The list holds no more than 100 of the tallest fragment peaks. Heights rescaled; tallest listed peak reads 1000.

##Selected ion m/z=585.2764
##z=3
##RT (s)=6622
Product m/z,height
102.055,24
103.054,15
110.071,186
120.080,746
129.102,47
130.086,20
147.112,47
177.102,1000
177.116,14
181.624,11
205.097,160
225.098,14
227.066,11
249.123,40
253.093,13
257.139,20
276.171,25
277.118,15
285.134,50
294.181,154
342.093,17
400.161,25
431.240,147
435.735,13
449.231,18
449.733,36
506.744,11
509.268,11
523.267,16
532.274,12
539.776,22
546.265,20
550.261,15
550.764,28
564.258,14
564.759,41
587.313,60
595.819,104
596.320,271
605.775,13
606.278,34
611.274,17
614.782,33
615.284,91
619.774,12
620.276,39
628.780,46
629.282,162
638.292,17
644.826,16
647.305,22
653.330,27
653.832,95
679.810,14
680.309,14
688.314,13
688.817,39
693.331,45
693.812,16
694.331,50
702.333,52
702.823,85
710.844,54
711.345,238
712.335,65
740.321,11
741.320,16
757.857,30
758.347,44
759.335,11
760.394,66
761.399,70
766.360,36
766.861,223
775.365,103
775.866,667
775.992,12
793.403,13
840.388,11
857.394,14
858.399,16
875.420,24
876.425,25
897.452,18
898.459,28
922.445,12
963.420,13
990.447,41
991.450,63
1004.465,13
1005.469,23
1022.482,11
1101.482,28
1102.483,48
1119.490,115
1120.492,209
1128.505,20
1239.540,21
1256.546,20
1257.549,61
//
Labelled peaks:
- 102.055: imm(E)
- 110.071: imm(H)
- 120.080: imm(F)
- 129.102: y1-H2O
- 130.086: y1-NH3
- 147.112: y1
- 177.102: a2
- 205.097: b2
- 225.098: int DH-CO
- 249.123: int FE-CO
- 253.093: int DH
- 257.139: int HF-CO
- 276.171: y2-H2O
- 277.118: int FE
- 285.134: int HF
- 294.181: y2
- 400.161: int FDH
- 431.240: y3
- 546.265: y4
- 595.819: y9²⁺
- 653.330: y10²⁺
- 693.331: y5
- 702.333: y11-NH3²⁺
- 710.844: y11²⁺
- 766.360: y12-H2O²⁺
- 775.365: y12²⁺
- 840.388: y13-NH3²⁺
Peptide matches:
1. GFEDDIREVFDHFK, 99%
Modifications: none; Precursor mass error: -1.9 ppm; Explained intensity: 46%; Cleavages seen: 9 of 13; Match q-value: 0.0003; Source protein: DEAD-box ATP-dependent RNA helicase 35 (RH35, Q9LU46); Position in protein: 318-331; Termini: one end was not made by the enzyme; Stretches of unproven order: G1-F2, I6-V9

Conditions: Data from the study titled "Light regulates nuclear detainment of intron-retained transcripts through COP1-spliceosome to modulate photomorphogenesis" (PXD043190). The sample comes from Arabidopsis thaliana. Immunoprecipitation of tagged DCS proteins, on-bead Lys-C/trypsin digestion, StageTip cleanup; Easy-nLC 1200 with a 35 cm C18 column, 75 min gradient; Orbitrap Eclipse DDA with HCD fragmentation and ion-trap MS2. Sample details: genotype: DCS2 overexpression (YFP tag); treatment: immunoprecipitation bait DCS2 (YFP tag). Digestion of the proteins employed trypsin. Peptides were fragmented with HCD.